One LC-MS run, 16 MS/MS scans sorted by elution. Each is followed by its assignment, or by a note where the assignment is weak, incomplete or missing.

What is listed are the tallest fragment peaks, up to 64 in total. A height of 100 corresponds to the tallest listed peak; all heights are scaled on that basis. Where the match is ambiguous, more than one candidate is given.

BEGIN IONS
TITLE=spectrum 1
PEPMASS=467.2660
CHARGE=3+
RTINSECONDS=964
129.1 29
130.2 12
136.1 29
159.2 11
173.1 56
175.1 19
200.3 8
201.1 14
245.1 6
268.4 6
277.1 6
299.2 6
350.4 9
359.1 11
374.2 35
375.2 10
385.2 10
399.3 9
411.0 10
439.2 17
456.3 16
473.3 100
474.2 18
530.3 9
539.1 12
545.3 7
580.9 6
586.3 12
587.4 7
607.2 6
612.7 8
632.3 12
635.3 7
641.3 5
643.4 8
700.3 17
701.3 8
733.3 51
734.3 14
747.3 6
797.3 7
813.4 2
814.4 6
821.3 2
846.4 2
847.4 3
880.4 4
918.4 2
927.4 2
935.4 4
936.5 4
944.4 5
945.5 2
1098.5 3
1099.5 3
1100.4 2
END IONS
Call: KGK(carb)VPM(ox)NIVAQR
Confidence: 70%
Other candidates: K(carb)GKVPM(ox)NIVAQR (15%); another sequence or form (15%)
These differ only in where the modification sits.
Matched peaks for the first candidate: 175.1 y1, 374.2 y3, 473.3 y4, 586.3 y5, 847.4 y7, 944.4 y8, 456.3 b4, 277.1 b5(2+), 814.4 b7, 439.2 b4-17, 700.3 y6 or b6, 375.2 y3 M+1, 474.2 y4 M+1, 945.5 y8 M+1

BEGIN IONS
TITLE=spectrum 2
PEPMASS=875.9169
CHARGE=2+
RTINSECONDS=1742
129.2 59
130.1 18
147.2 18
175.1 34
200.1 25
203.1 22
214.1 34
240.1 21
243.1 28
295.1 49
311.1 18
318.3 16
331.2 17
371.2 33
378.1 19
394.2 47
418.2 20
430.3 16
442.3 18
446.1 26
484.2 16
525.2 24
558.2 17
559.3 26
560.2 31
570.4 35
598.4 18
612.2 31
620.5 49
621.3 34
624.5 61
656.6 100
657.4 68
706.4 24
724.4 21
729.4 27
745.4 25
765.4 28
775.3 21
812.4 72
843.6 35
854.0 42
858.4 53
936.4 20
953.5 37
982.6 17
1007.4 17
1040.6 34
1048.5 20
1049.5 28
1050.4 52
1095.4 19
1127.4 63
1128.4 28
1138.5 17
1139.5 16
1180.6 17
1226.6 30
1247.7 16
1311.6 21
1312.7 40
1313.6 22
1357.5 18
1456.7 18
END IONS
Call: FM(ox)VMVSSN(deam)GGQQHIAK
Confidence: 55%
Other candidates: FM(ox)VMVSSNGGQQ(deam)HIAK (10%); FM(ox)VMVSSNGGQ(deam)QHIAK (10%); another sequence or form (25%)
These differ only in where the modification sits.
Matched peaks for the first candidate: 147.2 y1, 331.2 y3, 724.4 y6, 953.5 y9, 1040.6 y10, 1127.4 y11, 1226.6 y12, 1357.5 y13, 1456.7 y14, 295.1 b2, 394.2 b3, 525.2 b4, 129.2 y1-18, 200.1 y2-18, 706.4 y6-18, 936.4 y9-17, 1138.5 b11-17, 1128.4 y11 M+1

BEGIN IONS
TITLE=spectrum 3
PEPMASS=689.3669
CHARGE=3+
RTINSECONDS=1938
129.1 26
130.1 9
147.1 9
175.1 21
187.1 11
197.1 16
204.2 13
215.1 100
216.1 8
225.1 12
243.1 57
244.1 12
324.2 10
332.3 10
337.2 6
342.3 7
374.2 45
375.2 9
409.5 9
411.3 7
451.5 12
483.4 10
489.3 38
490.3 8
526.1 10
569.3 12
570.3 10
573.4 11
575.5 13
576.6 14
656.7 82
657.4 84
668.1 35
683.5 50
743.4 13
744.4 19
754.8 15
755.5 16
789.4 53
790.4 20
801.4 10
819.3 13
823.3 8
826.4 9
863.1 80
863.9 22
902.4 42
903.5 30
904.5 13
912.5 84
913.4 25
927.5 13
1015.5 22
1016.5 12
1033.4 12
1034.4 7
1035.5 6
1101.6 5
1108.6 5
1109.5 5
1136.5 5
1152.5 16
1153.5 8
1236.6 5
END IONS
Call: EIVSELDKHIIGQDN(deam)AKR
Confidence: 98%
Other candidates: n/a
Calculated mass: 2065.0804 Da | Cleavages seen: 12 of 17 | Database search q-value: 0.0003 | Order taken from the database: E1-I2, L6-K8, Q13-D14, A16-K17
Matched peaks: 175.1 y1, 374.2 y3, 489.3 y4, 789.4 y7, 902.4 y8, 1015.5 y9, 1152.5 y10, 754.8 y13(2+), 819.3 y14(2+), 863.1 y15(2+), 912.5 y16(2+), 243.1 b2, 342.3 b3, 526.1 b9(2+), 668.1 b12(2+), 225.1 b2-18, 324.2 b3-18, 411.3 b4-18, 215.1 a2, 683.5 precursor-18(3+), 375.2 y3 M+1, 490.3 y4 M+1, 790.4 y7 M+1, 903.5 y8 M+1, 1016.5 y9 M+1, 1153.5 y10 M+1

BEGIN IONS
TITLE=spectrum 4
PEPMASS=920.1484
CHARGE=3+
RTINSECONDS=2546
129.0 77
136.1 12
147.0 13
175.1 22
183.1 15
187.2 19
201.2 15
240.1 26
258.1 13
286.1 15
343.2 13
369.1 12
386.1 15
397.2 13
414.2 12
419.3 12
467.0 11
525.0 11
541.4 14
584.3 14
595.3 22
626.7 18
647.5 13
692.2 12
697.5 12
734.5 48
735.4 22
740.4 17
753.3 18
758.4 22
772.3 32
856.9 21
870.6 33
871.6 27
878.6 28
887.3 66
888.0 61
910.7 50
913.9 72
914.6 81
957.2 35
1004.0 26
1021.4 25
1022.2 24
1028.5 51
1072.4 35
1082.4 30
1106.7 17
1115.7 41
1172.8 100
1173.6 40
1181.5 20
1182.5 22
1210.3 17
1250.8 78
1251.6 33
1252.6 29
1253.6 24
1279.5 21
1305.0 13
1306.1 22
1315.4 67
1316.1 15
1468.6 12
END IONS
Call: KEGVNSTESGLQFRVINQGEGAIPAR via the M+1 peak
Confidence: 90%
Other candidates: n/a
Calculated mass: 2756.4206 Da | Cleavages seen: 11 of 25 | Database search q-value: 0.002 | Order taken from the database: G3-V4, G10-E20, G21-I23, P24-A25
Matched peaks: 175.1 y1, 343.2 y3, 584.3 y6, 957.2 y18(2+), 1021.4 y19(2+), 1072.4 y20(2+), 1115.7 y21(2+), 1172.8 y22(2+), 1250.8 y24(2+), 1315.4 y25(2+), 258.1 b2, 414.2 b4, 467.0 b9(2+), 753.3 y8-17, 1106.7 y21-18(2+), 1306.1 y25-18(2+), 240.1 b2-18, 397.2 b4-17, 758.4 b14-18(2+), 386.1 a4 or y8(2+)

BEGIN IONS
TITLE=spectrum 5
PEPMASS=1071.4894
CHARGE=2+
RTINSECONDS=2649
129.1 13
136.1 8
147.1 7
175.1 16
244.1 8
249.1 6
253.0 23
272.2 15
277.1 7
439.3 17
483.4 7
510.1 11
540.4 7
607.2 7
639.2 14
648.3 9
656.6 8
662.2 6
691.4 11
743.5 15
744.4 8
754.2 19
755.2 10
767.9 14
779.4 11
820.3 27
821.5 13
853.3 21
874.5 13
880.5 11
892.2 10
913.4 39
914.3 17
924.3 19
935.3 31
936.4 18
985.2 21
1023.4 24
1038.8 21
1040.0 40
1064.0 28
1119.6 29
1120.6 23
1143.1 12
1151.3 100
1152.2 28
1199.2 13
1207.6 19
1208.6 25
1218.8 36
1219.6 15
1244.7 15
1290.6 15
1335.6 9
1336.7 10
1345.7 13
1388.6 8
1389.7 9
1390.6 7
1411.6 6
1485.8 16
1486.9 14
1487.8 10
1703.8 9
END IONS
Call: HDGEAEDVAVALN(deam)EQYQPR
Confidence: 90%
Other candidates: n/a
Calculated mass: 2140.9661 Da | Cleavages seen: 13 of 18 | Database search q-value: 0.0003 | Order taken from the database: H1-D2, G3-E4, A11-L12, Q15-Q17
Matched peaks: 175.1 y1, 272.2 y2, 691.4 y5, 820.3 y6, 935.3 y7, 1119.6 y9, 1218.8 y10, 1388.6 y12, 1703.8 y15, 253.0 b2, 510.1 b5, 639.2 b6, 754.2 b7, 853.3 b8, 924.3 b9, 1023.4 b10, 1207.6 b12, 1485.8 y13-18, 743.5 y13-18(2+), 136.1 immonium Y, 755.2 b7 M+1, 821.5 y6 M+1, 936.4 y7 M+1, 1120.6 y9 M+1, 1219.6 y10 M+1, 1389.7 y12 M+1, 1486.9 y13-18 M+1

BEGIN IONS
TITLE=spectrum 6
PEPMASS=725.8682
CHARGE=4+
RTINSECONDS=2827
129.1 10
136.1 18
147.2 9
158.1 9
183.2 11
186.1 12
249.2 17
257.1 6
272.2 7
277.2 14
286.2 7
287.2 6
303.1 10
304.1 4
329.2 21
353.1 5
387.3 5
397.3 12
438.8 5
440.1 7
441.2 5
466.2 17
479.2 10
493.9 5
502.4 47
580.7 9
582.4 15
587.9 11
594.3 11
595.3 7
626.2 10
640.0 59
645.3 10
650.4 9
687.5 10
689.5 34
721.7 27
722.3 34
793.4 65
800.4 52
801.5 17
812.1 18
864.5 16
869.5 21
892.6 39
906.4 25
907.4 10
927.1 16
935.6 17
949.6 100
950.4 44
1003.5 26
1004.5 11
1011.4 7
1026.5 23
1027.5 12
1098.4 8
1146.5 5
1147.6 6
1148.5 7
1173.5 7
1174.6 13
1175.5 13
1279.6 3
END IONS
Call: NAAFK(ac)LLPEHDVAYDGNPLAQQHGPR
Confidence: 25%
Other candidates: another sequence or form (75%)
Matched peaks: 272.2 y2, 329.2 y3, 466.2 y4, 594.3 y5, 722.3 y6, 793.4 y7, 397.3 y7(2+), 906.4 y8, 1003.5 y9, 502.4 y9(2+), 1174.6 y11, 587.9 y11(2+), 645.3 y12(2+), 812.1 y15(2+), 186.1 b2, 257.1 b3, 129.1 b3(2+), 800.4 b7, 1026.5 b9, 582.4 b10(2+), 640.0 b11(2+), 689.5 b12(2+), 892.6 b16(2+), 949.6 b17(2+), 387.3 b4-17, 1146.5 b10-17, 158.1 a2 or y1-17, 869.5 y16(2+) or a8, 136.1 immonium Y, 801.5 b7 M+1, 907.4 y8 M+1, 1004.5 y9 M+1, 1027.5 b9 M+1

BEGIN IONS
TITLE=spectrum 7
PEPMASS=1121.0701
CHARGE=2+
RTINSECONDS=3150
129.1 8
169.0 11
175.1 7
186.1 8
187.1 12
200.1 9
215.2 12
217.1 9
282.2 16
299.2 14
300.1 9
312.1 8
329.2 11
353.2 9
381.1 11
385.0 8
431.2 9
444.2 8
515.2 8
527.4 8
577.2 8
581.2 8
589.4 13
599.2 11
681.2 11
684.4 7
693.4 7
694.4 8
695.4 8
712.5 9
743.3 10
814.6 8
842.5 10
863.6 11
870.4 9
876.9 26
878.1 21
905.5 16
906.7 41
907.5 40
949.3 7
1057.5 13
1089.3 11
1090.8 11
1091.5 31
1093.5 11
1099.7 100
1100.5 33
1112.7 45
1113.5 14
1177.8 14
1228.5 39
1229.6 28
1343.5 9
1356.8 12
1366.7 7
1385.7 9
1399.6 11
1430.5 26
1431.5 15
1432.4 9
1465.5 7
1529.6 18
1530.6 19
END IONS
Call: TLNDAVEVK(carb)HADNTLTFGPR
Confidence: 85%
Other candidates: another sequence or form (15%)
Calculated mass: 2240.1186 Da | Cleavages seen: 10 of 19 | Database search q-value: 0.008 | Order taken from the database: T1-L2, N3-D4, V6-E7, A11-D12, N13-L15, T16-P19
Matched peaks: 175.1 y1, 577.2 y5, 905.5 y8, 1091.5 y10, 1228.5 y11, 1399.6 y12, 215.2 b2, 444.2 b4, 515.2 b5, 743.3 b7, 842.5 b8, 187.1 a2, 329.2 y3 or b3, 1229.6 y11 M+1

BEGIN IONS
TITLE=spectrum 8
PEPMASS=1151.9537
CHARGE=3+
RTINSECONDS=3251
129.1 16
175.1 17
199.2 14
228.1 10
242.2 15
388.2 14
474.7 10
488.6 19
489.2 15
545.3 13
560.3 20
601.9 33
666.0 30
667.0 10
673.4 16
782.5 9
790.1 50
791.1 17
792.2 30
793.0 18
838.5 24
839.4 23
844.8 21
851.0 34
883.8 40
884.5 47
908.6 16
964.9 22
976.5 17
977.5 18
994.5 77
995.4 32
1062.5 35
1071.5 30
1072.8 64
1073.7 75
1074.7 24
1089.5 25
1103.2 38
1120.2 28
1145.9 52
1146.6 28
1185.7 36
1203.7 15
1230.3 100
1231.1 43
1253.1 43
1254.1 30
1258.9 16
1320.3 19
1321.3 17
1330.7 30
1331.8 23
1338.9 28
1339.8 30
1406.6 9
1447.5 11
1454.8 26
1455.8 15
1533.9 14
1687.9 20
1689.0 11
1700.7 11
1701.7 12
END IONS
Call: RTSPQVLGHILKPGTTESGALSLDPSHIGDLQK via the M+1 peak
Confidence: 80%
Other candidates: another sequence or form (20%)
Matched peaks: 388.2 y3, 560.3 y5, 673.4 y6, 994.5 y9, 883.8 y17(2+), 1062.5 y21(2+), 782.5 b7, 1089.5 b10, 545.3 b10(2+), 601.9 b11(2+), 1330.7 b12, 666.0 b12(2+), 908.6 b17(2+), 1072.8 b21(2+), 1230.3 b24(2+), 1447.5 b28(2+), 1103.2 b32(3+), 977.5 y9-17, 1071.5 b10-18, 1185.7 b11-17, 129.1 a1 or y1-18, 1145.9 precursor-18(3+), 995.4 y9 M+1, 1331.8 b12 M+1

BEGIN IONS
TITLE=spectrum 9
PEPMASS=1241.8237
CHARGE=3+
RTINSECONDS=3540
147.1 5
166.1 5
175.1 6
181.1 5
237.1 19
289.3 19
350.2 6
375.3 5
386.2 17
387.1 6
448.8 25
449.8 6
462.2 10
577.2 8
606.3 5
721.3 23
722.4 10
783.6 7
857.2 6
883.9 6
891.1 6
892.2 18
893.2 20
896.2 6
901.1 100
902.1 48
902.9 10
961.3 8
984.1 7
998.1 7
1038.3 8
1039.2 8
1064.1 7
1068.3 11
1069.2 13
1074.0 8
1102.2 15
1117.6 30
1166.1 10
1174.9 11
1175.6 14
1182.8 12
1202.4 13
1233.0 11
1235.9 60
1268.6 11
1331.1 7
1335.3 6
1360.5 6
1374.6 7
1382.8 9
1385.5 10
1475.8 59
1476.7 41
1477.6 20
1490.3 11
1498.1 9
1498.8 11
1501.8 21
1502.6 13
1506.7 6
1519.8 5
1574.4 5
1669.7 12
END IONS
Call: RGGDGYDGGYGGFDDYGGYNNYGYGNDGFDDRMR via the M+1 peak
Confidence: 70%
Other candidates: RGGDGYDGGYGGFDDYGGYNN(deam)YGYGNDGFDDRMR (5%); another sequence or form (25%)
Matched peaks for the first candidate: 175.1 y1, 462.2 y3, 577.2 y4, 896.2 y7, 448.8 y7(2+), 1182.8 y10, 1117.6 y19(2+), 1174.9 y20(2+), 1501.8 y27(2+), 386.2 b4, 606.3 b6, 721.3 b7, 1374.6 b14, 883.9 b18(2+), 1385.5 y12-17, 1166.1 y20-18(2+), 1038.3 b11-17, 289.3 y4(2+) or y2-17, 1235.9 precursor-18(3+), 387.1 b4 M+1, 722.4 b7 M+1

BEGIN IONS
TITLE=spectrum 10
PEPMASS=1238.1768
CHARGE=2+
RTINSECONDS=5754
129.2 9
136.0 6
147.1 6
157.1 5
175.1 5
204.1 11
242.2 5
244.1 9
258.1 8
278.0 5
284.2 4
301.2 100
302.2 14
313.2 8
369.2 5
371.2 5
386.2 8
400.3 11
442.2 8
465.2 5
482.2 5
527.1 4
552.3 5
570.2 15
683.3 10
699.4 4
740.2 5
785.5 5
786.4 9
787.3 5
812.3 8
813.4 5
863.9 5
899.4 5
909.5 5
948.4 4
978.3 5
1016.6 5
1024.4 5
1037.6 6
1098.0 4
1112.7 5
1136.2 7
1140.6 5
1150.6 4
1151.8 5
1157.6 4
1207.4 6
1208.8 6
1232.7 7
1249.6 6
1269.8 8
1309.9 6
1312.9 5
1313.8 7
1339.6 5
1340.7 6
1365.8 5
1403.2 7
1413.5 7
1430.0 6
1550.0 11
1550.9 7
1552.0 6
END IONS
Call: AIQQ(deam)QIENPLAQQILSGELVPGK
Confidence: 80%
Other candidates: AIQQQ(deam)IENPLAQQILSGELVPGK (10%); AIQ(deam)QQIENPLAQQILSGELVPGK (5%)
These differ only in where the modification sits.
Matched peaks for the first candidate: 147.1 y1, 204.1 y2, 301.2 y3, 400.3 y4, 699.4 y7, 786.4 y8, 899.4 y9, 1140.6 y11, 1339.6 y13, 1550.0 y15, 313.2 b3, 442.2 b4, 570.2 b5, 683.3 b6, 812.3 b7, 129.2 y1-18, 284.2 y3-17, 552.3 b5-18, 909.5 b8-17, 157.1 a2, 787.3 y8 M+1, 813.4 b7 M+1, 1550.9 y15 M+1

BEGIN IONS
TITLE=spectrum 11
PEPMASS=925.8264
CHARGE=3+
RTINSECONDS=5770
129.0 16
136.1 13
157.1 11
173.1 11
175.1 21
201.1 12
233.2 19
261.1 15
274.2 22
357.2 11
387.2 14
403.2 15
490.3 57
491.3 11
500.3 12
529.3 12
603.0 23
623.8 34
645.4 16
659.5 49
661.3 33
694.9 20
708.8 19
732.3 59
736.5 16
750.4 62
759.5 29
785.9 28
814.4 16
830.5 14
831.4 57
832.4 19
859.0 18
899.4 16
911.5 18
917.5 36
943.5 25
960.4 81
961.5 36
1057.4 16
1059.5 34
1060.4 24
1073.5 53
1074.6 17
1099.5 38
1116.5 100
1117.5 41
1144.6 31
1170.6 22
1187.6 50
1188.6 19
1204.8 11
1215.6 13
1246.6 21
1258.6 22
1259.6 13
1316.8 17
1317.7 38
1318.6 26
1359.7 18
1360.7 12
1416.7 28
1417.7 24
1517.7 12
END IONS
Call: LFGSIGTRDIADAVTAAGVEVAK(carb)SEVR
Confidence: 90%
Other candidates: n/a
Calculated mass: 2774.4563 Da | Cleavages seen: 16 of 26 | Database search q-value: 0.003 | Order taken from the database: L1-F2, G3-D12
Matched peaks: 175.1 y1, 274.2 y2, 403.2 y3, 490.3 y4, 661.3 y5, 732.3 y6, 831.4 y7, 960.4 y8, 1059.5 y9, 1116.5 y10, 1187.6 y11, 1258.6 y12, 1359.7 y13, 261.1 b2, 1246.6 b12, 623.8 b12(2+), 1317.7 b13, 659.5 b13(2+), 1416.7 b14, 708.8 b14(2+), 1517.7 b15, 759.5 b15(2+), 830.5 b17(2+), 859.0 b18(2+), 943.5 y8-17, 1099.5 y10-17, 1170.6 y11-17, 387.2 b4-18, 500.3 b5-18, 750.4 b15-18(2+), 899.4 b19-18(2+), 233.2 a2, 785.9 b16-18(2+) or b24-18(3+), 491.3 y4 M+1, 961.5 y8 M+1, 1117.5 y10 M+1, 1188.6 y11 M+1, 1259.6 y12 M+1, 1318.6 b13 M+1, 1360.7 y13 M+1, 1417.7 b14 M+1

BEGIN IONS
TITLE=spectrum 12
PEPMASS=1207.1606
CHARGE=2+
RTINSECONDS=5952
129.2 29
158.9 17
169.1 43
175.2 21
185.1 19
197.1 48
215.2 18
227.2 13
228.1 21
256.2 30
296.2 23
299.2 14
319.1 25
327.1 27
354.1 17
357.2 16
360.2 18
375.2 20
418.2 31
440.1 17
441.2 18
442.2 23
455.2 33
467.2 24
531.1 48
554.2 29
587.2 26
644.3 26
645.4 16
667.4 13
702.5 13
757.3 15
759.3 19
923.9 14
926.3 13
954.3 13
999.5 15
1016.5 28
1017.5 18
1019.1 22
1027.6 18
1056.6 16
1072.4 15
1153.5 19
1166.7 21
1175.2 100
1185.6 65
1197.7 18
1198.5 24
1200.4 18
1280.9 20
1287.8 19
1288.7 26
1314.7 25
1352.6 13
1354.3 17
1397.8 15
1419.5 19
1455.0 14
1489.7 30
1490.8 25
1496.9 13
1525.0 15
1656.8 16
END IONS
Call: (carb)-M(ox)QVILLDKVANLGSLGDQVNVK
Confidence: 80%
Other candidates: another sequence or form (20%)
Matched peaks: 360.2 y3, 587.2 y5, 702.5 y6, 759.3 y7, 1016.5 y10, 1314.7 y13, 1656.8 y16, 319.1 b2, 418.2 b3, 531.1 b4, 644.3 b5, 757.3 b6, 1397.8 b12, 1027.6 b19(2+), 129.2 y1-18, 228.1 y2-18, 441.2 y4-18, 442.2 y4-17, 999.5 y10-17, 1153.5 b10-17, 1017.5 y10 M+1

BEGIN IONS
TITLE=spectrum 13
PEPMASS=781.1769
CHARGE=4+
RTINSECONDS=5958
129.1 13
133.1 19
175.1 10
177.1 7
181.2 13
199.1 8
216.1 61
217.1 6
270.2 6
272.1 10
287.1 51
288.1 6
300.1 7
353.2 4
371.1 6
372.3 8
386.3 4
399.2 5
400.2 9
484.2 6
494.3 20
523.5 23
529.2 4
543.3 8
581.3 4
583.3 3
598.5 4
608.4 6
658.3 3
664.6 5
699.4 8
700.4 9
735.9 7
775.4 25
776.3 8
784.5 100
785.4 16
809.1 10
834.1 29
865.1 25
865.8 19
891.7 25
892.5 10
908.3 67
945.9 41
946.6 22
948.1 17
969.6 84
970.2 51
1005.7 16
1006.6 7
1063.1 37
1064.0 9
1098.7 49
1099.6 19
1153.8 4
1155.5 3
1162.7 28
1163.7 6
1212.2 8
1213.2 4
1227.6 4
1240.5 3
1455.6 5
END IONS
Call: SQAIEGLVKAN(deam)DIDVPAALIDSEIDVLRR
Confidence: 98%
Other candidates: n/a
Calculated mass: 3120.6667 Da | Cleavages seen: 21 of 28 | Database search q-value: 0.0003 | Order taken from the database: S1-Q2, G6-L7, A18-L19, I20-D21, S22-E23, V26-R28
Matched peaks: 175.1 y1, 543.3 y4, 272.1 y4(2+), 658.3 y5, 386.3 y6(2+), 494.3 y8(2+), 608.4 y10(2+), 700.4 y12(2+), 735.9 y13(2+), 784.5 y14(2+), 523.5 y14(3+), 834.1 y15(2+), 891.7 y16(2+), 948.1 y17(2+), 1005.7 y18(2+), 1063.1 y19(2+), 1098.7 y20(2+), 1162.7 y21(2+), 1212.2 y22(2+), 908.3 y25(3+), 945.9 y26(3+), 216.1 b2, 287.1 b3, 400.2 b4, 529.2 b5, 699.4 b7, 1227.6 b12, 1455.6 b14, 1153.8 y21-18(2+), 199.1 b2-17, 270.2 b3-17, 372.3 a4, 775.4 y14-18(2+) or y21(3+)

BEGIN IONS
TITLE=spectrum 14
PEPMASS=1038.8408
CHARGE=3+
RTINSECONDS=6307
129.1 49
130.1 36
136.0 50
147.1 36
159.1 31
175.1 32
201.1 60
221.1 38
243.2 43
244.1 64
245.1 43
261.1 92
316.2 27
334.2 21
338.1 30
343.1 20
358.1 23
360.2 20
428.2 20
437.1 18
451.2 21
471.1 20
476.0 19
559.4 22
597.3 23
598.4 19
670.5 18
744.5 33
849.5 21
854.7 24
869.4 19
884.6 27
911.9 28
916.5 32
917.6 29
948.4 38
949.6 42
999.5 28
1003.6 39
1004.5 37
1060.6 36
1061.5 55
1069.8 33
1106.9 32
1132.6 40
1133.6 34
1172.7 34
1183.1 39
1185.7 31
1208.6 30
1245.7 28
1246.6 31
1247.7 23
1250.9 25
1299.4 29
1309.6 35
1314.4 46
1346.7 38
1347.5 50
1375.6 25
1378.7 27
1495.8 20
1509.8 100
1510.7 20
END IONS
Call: RIQQAFFGLFTGETEDKWGWLDQVNQ via the M+1 peak
Confidence: 85%
Other candidates: RIQQAFFGLFTGETEDKWGWLDQ(deam)VNQ (5%)
The extra dalton could be deamidation or an isotope peak.
Calculated mass: 3112.5043 Da | Cleavages seen: 11 of 25 | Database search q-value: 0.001 | Order taken from the database: R1-A5, F7-G8, G12-E13, T14-G19, W20-Q23
Matched peaks for the first candidate: 147.1 y1, 261.1 y2, 360.2 y3, 1185.7 y20(2+), 597.3 b5, 744.5 b6, 948.4 b8, 1061.5 b9, 1208.6 b10, 1309.6 b11, 1495.8 b13, 1106.9 b19(2+), 243.2 y2-18, 343.1 y3-17, 471.1 y4-17, 911.9 b16-18(2+), 129.1 a1, 159.1 immonium W

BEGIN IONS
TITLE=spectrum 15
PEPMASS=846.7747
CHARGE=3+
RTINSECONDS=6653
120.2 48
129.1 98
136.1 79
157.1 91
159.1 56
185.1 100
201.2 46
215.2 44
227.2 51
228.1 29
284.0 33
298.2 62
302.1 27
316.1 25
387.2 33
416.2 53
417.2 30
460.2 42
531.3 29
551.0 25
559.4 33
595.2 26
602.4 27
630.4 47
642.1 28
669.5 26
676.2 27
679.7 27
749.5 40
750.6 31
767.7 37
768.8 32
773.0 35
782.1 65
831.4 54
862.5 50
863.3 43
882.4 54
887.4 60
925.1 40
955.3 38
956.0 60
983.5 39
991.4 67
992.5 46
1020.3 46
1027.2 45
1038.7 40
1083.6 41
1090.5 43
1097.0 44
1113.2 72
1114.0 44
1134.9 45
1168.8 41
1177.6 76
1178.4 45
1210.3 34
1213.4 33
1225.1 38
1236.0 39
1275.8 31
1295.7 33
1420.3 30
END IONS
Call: LAEGEEFTVGQSISVELFADVK(ac)K
Confidence: 70%
Other candidates: another sequence or form (30%)
Matched peaks: 159.1 y2(2+), 416.2 y3, 531.3 y4, 602.4 y5, 302.1 y5(2+), 749.5 y6, 862.5 y7, 991.4 y8, 1090.5 y9, 1177.6 y10, 460.2 y12(3+), 782.1 y14(2+), 831.4 y15(2+), 882.4 y16(2+), 955.3 y17(2+), 1020.3 y18(2+), 1113.2 y20(2+), 1213.4 y22(2+), 185.1 b2, 129.1 y1-18, 157.1 a2, 120.2 immonium F, 992.5 y8 M+1, 1178.4 y10 M+1

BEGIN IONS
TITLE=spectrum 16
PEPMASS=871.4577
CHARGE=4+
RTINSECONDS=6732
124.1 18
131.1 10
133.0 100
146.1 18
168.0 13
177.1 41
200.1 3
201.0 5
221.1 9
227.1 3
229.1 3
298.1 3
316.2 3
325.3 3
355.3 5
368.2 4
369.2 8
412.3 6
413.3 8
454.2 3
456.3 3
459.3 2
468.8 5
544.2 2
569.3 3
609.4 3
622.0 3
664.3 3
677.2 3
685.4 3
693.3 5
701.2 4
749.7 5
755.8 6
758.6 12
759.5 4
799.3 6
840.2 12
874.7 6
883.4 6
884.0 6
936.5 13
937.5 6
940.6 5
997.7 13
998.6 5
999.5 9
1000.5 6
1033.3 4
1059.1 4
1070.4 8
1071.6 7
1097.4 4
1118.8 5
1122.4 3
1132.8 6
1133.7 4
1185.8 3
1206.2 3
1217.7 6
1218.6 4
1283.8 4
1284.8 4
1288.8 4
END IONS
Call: RAVNRFMLLLSTLYSLDAQAFAEATESLHGR via the M+2 peak
Confidence: 98%
Other candidates: n/a
Calculated mass: 3479.7984 Da | Cleavages seen: 12 of 30 | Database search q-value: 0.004 | Order taken from the database: R1-N4, R5-L13, S15-D17, E23-A24, T25-E26, S27-L28, H29-R31
Matched peaks: 369.2 y3, 569.3 y5, 799.3 y7, 999.5 y9, 1070.4 y10, 1217.7 y11, 609.4 y11(2+), 1288.8 y12, 221.1 b4(2+), 758.6 b13(2+), 840.2 b14(2+), 997.7 b17(2+), 1033.3 b18(2+), 1132.8 b20(2+), 1206.2 b21(2+), 1283.8 b11-18, 200.1 a2, 1000.5 y9 M+1, 1071.6 y10 M+1, 1218.6 y11 M+1

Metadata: Proteins were cut into peptides with trypsin. Spectra from Orbitrap Fusion, fragmentation method HCD. Fragments were measured at unit resolution, so match them within 0.5 m/z.